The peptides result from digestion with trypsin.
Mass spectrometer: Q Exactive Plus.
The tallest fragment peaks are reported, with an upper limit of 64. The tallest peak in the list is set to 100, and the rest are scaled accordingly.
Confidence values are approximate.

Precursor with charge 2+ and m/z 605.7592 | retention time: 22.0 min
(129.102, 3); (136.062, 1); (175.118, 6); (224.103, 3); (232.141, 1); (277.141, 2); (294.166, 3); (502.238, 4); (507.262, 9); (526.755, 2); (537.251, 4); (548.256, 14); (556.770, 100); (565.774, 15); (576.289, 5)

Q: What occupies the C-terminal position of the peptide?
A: R = arginine.

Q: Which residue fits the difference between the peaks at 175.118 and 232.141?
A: Difference 57.023, in line with glycine (G) (residue mass 57.021).

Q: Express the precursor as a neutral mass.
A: 1209.504 Da, where the mass equals 2 times (m/z − 1.00728).

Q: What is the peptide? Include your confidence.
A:
- HRQDS[+79.9663]FQGR - very high, 99%

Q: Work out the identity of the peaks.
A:
m/z 175.118: y(1)
m/z 232.141: y(2)
m/z 277.141: b(2)-NH3
m/z 294.166: b(2)
m/z 507.262: y(4)
m/z 537.251: b(4)
m/z 556.770: precursor-H3PO4++
m/z 576.289: y(5)-H3PO4

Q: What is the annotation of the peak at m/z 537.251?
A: m/z 537.251 is assigned as b(4), that is, the first 4 residues (HRQD), charge 1+.

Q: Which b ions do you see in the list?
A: b2 and b4.

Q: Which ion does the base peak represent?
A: The peak at m/z 556.770 is assigned to precursor-H3PO4++, which represents the whole peptide after loss of phosphoric acid.

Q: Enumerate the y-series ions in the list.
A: y1, y2 and y4.